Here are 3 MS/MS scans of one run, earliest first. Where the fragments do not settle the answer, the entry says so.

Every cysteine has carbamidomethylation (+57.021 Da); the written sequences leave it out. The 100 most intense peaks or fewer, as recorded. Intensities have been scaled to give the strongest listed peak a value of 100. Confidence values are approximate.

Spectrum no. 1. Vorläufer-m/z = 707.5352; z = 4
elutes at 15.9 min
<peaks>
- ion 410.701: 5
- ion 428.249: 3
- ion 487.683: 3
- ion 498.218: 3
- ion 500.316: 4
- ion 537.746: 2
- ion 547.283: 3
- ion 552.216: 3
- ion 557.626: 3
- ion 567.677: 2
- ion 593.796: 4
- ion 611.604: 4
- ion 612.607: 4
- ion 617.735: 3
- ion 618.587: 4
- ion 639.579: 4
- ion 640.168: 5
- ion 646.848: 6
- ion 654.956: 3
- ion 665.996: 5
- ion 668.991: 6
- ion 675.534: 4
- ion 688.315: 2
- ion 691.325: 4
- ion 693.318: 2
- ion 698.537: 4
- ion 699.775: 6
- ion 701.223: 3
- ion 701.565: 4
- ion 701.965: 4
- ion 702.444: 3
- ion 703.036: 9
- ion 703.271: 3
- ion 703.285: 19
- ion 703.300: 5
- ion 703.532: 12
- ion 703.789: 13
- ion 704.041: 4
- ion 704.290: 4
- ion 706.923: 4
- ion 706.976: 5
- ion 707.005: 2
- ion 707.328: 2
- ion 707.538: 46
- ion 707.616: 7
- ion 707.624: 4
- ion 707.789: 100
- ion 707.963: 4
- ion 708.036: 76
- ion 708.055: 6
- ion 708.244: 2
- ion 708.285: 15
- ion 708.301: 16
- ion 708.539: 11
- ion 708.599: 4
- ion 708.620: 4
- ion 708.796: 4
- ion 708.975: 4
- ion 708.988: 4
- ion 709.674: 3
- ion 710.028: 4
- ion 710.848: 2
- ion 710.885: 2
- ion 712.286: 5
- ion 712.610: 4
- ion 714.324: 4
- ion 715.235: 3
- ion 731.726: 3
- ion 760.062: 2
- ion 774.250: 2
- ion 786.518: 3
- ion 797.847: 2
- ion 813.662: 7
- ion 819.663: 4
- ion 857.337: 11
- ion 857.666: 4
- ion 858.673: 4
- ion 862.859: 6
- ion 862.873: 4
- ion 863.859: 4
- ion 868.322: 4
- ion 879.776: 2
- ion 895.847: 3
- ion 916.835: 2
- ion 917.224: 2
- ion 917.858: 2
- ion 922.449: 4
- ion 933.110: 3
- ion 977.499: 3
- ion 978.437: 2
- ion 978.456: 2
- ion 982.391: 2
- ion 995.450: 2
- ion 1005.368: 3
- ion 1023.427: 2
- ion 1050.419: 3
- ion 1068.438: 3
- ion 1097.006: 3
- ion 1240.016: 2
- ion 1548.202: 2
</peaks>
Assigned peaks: 693.32 -> y6; 552.22 -> y9 2+ +KS(+79.97)D; 617.74 -> y10 2+ +M; 868.32 -> y15 2+; 916.84 -> y16 2+ +P; 857.34 -> y22 3+; 995.45 -> b8; 498.22 -> b8 2+; 862.86 -> b15 2+; 712.29 -> b18 3+ +KS(+79.97)D; 537.75 -> b9-H2O 2+; 703.04 -> precursor-H2O 4+; 703.29 -> precursor-NH3 4+; 707.54 -> precursor 4+; 703.53 -> precursor-NH3 4+ iso1; 703.79 -> precursor-NH3 4+ iso2; 704.04 -> precursor-NH3 4+ iso3; 707.79 -> precursor 4+ iso1; 708.04 -> precursor 4+ iso2; 708.29 -> precursor 4+ iso3; 857.67 -> y22 3+ iso1
Best hit: EKDENLHEPPSSDDMKS(+79.97)DDESSQK
Match confidence: 35%
Lower-ranked matches: EKDENLHEPPSSDDMKSDDES(+79.97)SQK (confidence 25%); EKDENLHEPPSSDDMKSDDESS(+79.97)QK (confidence 25%)
From protein: Transcription factor 12 (TCF12, Q99081)
Position in protein: 524-547

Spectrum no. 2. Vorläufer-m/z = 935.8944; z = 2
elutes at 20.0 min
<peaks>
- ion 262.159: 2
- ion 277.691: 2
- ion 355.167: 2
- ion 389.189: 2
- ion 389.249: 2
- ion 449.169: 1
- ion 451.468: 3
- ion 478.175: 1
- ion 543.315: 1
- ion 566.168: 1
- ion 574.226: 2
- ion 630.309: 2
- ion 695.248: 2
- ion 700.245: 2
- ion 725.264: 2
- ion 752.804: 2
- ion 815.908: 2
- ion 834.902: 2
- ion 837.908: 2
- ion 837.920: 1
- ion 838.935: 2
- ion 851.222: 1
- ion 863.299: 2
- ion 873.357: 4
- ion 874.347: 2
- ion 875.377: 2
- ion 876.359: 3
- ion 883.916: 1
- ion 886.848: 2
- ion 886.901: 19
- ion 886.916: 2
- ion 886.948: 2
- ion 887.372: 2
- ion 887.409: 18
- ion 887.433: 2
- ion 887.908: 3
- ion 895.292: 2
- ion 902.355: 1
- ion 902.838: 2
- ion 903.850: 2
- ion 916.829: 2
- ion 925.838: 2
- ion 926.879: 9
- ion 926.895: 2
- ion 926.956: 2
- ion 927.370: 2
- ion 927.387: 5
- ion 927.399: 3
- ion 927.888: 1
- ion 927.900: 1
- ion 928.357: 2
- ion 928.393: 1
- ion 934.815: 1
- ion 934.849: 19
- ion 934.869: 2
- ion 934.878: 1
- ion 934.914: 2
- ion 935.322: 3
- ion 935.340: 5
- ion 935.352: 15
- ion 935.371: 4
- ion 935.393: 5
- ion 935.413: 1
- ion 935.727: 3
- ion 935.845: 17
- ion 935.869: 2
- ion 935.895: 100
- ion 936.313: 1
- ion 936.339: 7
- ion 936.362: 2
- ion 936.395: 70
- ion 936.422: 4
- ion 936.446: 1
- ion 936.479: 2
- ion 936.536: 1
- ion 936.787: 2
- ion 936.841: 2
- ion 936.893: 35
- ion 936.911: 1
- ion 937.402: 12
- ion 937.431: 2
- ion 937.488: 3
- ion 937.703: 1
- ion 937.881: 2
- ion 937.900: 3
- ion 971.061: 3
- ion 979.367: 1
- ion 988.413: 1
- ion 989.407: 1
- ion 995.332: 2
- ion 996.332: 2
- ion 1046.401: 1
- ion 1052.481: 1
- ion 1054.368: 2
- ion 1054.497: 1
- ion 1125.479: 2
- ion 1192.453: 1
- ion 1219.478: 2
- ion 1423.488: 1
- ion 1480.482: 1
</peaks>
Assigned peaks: 1052.48 -> y10; 389.19 -> b3-H3PO4; 700.25 -> b6-H2O; 886.90 -> precursor-H3PO4 2+; 926.88 -> precursor-H2O 2+; 935.90 -> precursor 2+
Best hit: RYS(+79.97)SSGTPSSAS(+79.97)PALSR
Match confidence: 25%
Lower-ranked matches: RY(+79.97)SSSGTPSSAS(+79.97)PALSR (confidence 15%); RYSS(+79.97)SGTPSSAS(+79.97)PALSR (confidence 10%); RY(+79.97)SSSGTPSS(+79.97)ASPALSR (confidence 10%)

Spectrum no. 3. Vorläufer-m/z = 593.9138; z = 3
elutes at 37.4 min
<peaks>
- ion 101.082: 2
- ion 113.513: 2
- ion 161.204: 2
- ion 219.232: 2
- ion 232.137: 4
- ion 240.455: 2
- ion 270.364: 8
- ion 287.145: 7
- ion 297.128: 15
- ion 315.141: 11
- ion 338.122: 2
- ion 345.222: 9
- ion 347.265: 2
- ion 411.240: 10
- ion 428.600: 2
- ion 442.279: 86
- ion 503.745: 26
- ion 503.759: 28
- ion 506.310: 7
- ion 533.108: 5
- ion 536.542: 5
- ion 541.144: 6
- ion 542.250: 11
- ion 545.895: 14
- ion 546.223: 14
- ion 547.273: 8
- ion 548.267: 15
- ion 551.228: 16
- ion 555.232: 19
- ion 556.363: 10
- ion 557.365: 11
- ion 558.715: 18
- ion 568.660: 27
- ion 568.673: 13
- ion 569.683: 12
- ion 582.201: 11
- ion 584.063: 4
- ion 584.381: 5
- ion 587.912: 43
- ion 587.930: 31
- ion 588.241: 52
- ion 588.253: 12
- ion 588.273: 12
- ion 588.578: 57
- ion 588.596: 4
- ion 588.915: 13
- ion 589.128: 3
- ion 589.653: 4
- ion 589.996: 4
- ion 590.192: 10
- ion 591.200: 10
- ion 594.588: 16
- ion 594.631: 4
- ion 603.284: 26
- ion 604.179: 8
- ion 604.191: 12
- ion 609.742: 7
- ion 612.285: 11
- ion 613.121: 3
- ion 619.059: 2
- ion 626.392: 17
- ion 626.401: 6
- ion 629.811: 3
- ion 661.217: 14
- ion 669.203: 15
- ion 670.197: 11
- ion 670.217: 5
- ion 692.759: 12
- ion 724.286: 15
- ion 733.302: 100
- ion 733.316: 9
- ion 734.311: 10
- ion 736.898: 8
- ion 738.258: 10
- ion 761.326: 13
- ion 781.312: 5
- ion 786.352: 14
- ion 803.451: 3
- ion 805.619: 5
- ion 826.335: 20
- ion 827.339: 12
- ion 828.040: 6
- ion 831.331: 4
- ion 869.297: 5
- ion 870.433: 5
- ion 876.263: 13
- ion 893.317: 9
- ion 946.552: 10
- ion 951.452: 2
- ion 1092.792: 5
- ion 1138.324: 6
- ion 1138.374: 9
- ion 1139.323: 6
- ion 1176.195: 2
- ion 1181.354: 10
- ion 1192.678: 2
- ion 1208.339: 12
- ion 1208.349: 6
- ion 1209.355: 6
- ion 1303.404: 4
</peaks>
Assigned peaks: 232.14 -> y2 +GR; 345.22 -> y3 +L; 442.28 -> y4 +P; 626.40 -> y6 +AL; 503.75 -> y8 2+ +HY(+79.97); 547.27 -> y9 2+ +S; 733.30 -> y11 2+ +Y(+79.97)E; 826.34 -> y12 2+ +W; 551.23 -> y12 3+; 315.14 -> b2 +QW; 724.29 -> y11-H2O 2+; 297.13 -> b2-H2O; 541.14 -> b3-NH3; 669.20 -> b4-H2O; 670.20 -> b4-NH3; 568.67 -> b7-H2O 2+; 1208.35 -> b8-NH3; 604.19 -> b8-H2O 2+; 661.22 -> b9-NH3 2+; 287.15 -> a2; 587.91 -> precursor-H2O 3+; 588.24 -> precursor-NH3 3+; 588.58 -> precursor-NH3 3+ iso1; 588.92 -> precursor-NH3 3+ iso2; 1209.36 -> b8-NH3 iso1
Best hit: QWY(+79.97)ESHY(+79.97)ALPLGR
Match confidence: 99%
Lower-ranked matches: nothing close
From protein: Small ribosomal subunit protein eS8 (RPS8, P62241)
Position in protein: 111-123

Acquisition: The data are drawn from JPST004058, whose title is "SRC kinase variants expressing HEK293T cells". Sample origin: Homo sapiens. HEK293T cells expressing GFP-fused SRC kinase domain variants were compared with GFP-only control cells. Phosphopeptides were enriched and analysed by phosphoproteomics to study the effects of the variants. The sample: strain: HEK293T; material: cell lysate; extract: TiO2 phosphopeptide enrichment. The digestion used trypsin.